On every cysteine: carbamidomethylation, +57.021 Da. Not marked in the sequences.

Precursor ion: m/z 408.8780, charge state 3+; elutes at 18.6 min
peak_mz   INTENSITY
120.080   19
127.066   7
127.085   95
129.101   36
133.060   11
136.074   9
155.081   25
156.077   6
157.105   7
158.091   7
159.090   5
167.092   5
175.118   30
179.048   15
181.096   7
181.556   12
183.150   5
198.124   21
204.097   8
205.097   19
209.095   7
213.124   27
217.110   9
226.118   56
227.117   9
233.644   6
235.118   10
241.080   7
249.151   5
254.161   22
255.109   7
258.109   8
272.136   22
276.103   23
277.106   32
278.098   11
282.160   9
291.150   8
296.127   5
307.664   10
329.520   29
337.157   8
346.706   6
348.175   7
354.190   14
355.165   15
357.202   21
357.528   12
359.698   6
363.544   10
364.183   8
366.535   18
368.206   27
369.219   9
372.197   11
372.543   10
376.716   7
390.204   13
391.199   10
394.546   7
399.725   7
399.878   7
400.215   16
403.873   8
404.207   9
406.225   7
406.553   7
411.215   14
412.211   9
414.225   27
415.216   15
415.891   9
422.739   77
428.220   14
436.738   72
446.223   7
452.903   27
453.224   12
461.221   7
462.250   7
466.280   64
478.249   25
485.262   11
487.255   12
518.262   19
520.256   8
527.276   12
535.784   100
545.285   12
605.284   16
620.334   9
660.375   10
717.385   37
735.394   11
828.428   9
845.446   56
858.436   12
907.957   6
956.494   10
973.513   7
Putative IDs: {"GPPQQGGHPRPP": 0.99}
Monoisotopic mass: 1223.6160 Da
Explained intensity: 29%
Species: Homo sapiens
Order taken from the database: G1-P2, G7-H8
Fragment annotation: 535.784 [y10++], 127.085 [a2+], 466.280 [y4+], 845.446 [y8+], 717.385 [y7+], 213.124 [y2+], 155.081 [b2+], 605.284 [int PQQGGH], 527.276 [y10-NH3++], 487.255 [y9++], 660.375 [y6+], 956.494 [y9-NH3+], 369.219 [y3+], 828.428 [y8-NH3+], 973.513 [y9+], 233.644 [y4++]

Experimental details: Source species: Homo sapiens. Sample conditions: material: tear fluid; extract: endogenous peptides (10 kDa filtrate). The peptides were not produced by a protease digestion step. Fragmentation: HCD; instrument: Orbitrap Eclipse.